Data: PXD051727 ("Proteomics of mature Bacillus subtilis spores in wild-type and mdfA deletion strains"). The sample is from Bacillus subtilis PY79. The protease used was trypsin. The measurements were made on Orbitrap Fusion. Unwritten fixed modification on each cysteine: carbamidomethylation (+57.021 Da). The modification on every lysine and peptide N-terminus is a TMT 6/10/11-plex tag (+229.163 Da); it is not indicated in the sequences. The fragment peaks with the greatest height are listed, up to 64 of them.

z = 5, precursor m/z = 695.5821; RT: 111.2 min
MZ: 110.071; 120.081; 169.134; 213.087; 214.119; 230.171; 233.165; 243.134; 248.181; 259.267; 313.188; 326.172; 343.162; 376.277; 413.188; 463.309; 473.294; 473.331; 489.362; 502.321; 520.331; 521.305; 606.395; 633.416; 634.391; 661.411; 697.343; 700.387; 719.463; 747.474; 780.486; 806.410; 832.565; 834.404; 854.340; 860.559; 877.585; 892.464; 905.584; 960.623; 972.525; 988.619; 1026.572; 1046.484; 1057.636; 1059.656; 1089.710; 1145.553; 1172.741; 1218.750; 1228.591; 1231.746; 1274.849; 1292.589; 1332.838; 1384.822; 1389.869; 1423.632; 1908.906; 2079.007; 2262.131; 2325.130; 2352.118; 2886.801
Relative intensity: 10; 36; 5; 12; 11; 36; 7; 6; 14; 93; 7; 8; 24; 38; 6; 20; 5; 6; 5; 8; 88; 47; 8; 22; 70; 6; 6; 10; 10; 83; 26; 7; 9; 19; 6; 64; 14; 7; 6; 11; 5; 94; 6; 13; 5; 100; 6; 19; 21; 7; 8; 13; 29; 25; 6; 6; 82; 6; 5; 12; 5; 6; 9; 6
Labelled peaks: y1 +K = 376.277 | y2 +S = 463.309 | y3 +G = 520.331 | y4 +I = 633.416 | y5 +F = 780.486 | b3 +GPH = 521.305 | b4 +I = 634.391 | b5 +L = 747.474 | b6 +L = 860.559 | b7 +Q = 988.619 | b8 +A = 1059.656 | b9 +L = 1172.741 | b11 +PD = 1384.822 | y3-H2O = 502.321 | a4 = 606.395 | a6 = 832.565 | a7 = 960.623 | internal PD = 213.087 | internal IE = 243.134 | internal LQA = 313.188 | internal LPD = 326.172 | internal PDIIEE = 697.343 | imm. H = 110.071 | imm. F = 120.081 | tag ion = 230.171
ID: GPHILLQALPDIIEEHPDVMM(ox)VFIGSK
Conf.: low, 60%
Alternatives: GPHILLQALPDIIEEHPDVM(ox)MVFIGSK (low, 40%)
The site of the modification is ambiguous.
Species: Bacillus subtilis | Precursor neutral mass: 3472.874 Da